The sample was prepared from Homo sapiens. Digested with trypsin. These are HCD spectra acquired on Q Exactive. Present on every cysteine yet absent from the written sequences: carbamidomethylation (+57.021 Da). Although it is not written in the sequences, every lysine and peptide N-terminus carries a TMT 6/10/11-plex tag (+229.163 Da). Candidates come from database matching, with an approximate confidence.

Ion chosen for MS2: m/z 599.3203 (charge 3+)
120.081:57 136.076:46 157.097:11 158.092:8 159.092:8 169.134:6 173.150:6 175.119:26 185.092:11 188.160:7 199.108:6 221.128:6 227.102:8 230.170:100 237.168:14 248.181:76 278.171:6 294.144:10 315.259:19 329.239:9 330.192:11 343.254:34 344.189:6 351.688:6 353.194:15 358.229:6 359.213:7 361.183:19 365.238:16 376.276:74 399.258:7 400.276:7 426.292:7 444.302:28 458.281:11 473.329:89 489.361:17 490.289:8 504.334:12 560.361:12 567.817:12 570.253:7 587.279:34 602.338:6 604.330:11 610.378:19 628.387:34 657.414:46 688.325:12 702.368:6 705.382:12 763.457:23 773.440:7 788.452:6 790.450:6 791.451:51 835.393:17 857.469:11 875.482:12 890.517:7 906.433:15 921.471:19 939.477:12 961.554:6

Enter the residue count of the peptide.
Residues: 14.

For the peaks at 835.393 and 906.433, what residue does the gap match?
The residue mass of alanine (A) is 71.037, which matches the gap of 71.040.

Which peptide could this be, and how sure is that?
ITPSYVAFTPEGER (confident)

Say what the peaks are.
230.170 [intact tag] | 120.081 [F immonium] | 791.451 [b5] | 136.076 [Y immonium] | 628.387 [b4] | 587.279 [y5] | 343.254 [b1] | 444.302 [b2] | 175.119 [y1] | 763.457 [a5] | 610.378 [b4-H2O] | 361.183 [y3] | 315.259 [a1] | 835.393 [y7] | 906.433 [y8] | 688.325 [y6] | 294.144 [y5++] | 158.092 [y1-NH3] | 890.517 [b6] | 570.253 [y5-NH3] | 773.440 [b5-H2O] | 426.292 [b2-H2O] | 961.554 [b7]

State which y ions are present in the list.
y1, y3, y5, y6, y7 and y8.

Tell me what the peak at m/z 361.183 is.
m/z 361.183 is due to y3, that is, the last 3 residues (GER), charge 1+.

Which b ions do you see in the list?
b1, b2, b4, b5, b6 and b7.

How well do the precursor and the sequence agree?
A theoretical m/z of 599.3191 puts the error at +2.0 ppm.